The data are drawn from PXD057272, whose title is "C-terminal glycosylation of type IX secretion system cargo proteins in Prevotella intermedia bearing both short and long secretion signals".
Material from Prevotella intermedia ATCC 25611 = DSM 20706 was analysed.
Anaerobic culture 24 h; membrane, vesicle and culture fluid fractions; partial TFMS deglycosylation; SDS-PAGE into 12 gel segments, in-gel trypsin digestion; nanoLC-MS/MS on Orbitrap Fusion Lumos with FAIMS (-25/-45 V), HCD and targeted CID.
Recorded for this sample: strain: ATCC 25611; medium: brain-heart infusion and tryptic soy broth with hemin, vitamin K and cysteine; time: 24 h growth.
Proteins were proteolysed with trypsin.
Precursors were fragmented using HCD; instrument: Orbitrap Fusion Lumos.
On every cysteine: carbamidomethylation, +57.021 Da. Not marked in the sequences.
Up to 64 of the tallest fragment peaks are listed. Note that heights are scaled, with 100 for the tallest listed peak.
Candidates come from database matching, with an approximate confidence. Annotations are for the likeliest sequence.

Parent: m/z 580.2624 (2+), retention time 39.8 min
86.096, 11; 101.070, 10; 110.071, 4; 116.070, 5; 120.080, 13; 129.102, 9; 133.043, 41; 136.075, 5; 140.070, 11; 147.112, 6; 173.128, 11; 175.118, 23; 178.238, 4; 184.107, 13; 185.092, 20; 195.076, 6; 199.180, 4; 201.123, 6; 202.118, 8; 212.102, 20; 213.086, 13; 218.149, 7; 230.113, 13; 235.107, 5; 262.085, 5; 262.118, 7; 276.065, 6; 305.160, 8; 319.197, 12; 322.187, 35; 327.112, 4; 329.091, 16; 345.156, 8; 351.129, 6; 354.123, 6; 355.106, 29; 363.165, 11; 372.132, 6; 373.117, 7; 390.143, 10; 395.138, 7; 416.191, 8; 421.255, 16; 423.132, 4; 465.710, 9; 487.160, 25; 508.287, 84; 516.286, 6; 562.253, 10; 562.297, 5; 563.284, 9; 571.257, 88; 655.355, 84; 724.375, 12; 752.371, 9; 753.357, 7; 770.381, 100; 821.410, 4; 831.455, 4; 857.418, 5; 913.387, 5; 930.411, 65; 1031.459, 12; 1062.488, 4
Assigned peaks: [(175.118, "y1"), (322.187, "y2"), (421.255, "y3"), (508.287, "y4"), (655.355, "y5"), (770.381, "y6"), (930.411, "y7"), (465.710, "y7^2+"), (1031.459, "y8"), (230.113, "b2"), (390.143, "b3"), (305.160, "y2-NH3"), (752.371, "y6-H2O"), (753.357, "y6-NH3"), (913.387, "y7-NH3"), (212.102, "b2-H2O"), (213.086, "b2-NH3"), (372.132, "b3-H2O"), (373.117, "b3-NH3"), (487.160, "b4-H2O"), (101.070, "a1"), (202.118, "a2"), (571.257, "p-H2O^2+"), (235.107, "internal FS"), (262.085, "internal TC"), (276.065, "internal CD"), (423.132, "internal CDF"), (120.080, "F immonium"), (133.043, "C(cam) immonium")]
Leading candidate: QTCDFSVFR
Est. probability: 0.99
Mods: only the fixed ones; Error: -2.2 ppm; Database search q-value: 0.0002; Residues the ladder does not order: none